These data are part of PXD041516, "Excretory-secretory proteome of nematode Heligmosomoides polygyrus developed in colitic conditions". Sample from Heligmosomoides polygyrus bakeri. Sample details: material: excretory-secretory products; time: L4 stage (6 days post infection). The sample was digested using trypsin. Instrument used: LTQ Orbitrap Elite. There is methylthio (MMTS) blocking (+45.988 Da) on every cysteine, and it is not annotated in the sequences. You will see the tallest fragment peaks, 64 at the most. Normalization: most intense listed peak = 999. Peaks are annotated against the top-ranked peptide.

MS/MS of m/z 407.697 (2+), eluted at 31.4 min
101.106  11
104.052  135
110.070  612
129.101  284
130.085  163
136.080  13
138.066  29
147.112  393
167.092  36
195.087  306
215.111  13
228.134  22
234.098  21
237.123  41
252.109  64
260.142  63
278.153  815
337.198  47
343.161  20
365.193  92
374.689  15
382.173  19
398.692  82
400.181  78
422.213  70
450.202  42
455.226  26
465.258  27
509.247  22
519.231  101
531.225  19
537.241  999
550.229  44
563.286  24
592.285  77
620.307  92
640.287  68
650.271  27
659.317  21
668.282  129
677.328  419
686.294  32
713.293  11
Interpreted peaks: 101.11 is imm K, 104.05 is imm M, 110.07 is imm H, 129.10 is y1-H2O, 130.09 is y1-NH3, 147.11 is y1, 167.09 is a2, 195.09 is b2, 228.13 is int(GGL), 234.10 is b3-H2O, 252.11 is b3, 260.14 is y2-H2O, 278.15 is y2, 337.20 is a4, 343.16 is int(GLGD), 365.19 is b4, 398.69 is precursor-H2O++, 422.21 is b5, 450.20 is y4, 509.25 is a6, 519.23 is b6-H2O, 537.24 is b6, 563.29 is y5, 620.31 is y6, 640.29 is a7, 650.27 is b7-H2O, 659.32 is y7-H2O, 668.28 is b7, 677.33 is y7
Proposed peptide: HGGLGDMK
Estimated confidence: 99%
Other possibilities: -
Molecular formula: C33H55N11O11S | Backbone bonds with an ion: 7 of 7 | Source protein: thioredoxin-dependent peroxiredoxin (HPBE_LOCUS24496, A0A183GP77) | Position in protein: 91-98 | Measured neutral mass: 813.379 Da | Residues the ladder does not order: none